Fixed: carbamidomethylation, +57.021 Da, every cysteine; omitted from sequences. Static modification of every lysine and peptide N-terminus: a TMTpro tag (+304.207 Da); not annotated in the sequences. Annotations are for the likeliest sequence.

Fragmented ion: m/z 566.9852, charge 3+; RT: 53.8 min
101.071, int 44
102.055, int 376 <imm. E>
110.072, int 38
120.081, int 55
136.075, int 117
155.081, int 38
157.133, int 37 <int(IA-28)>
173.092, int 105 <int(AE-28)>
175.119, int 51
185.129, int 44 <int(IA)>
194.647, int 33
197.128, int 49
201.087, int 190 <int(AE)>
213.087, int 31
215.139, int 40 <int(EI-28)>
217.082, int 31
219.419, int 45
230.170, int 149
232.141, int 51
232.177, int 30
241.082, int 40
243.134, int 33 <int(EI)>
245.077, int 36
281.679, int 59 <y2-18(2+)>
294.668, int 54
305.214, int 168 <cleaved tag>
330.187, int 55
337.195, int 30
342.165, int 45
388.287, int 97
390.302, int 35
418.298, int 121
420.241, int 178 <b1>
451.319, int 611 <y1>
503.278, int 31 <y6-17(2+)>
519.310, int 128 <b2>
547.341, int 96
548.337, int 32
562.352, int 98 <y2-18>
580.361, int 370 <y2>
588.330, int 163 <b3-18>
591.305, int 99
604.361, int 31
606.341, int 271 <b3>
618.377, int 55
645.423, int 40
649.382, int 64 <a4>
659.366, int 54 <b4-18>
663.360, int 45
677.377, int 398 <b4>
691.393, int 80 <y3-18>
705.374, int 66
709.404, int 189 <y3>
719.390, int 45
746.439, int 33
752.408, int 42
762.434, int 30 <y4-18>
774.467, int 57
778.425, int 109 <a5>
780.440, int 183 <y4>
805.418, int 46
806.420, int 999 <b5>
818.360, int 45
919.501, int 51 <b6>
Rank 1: DVSAEIAEEK (0.99)
Chemical formula: C61[13C]14H125N13[15N]4O26
Mass error: +0.3 ppm
Cleavages seen: 9 of 9
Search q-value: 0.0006

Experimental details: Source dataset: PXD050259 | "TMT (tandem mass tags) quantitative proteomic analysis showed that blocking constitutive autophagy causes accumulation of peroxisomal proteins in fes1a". Derived from Arabidopsis thaliana. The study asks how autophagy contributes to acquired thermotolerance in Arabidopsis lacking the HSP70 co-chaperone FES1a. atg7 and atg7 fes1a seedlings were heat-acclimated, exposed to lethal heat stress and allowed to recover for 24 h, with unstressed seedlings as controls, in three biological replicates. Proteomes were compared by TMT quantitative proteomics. The sample: material: seedlings; medium: MS solid medium. Enzyme used for proteolysis: trypsin. Precursors were fragmented using HCD; instrument: Q Exactive HF.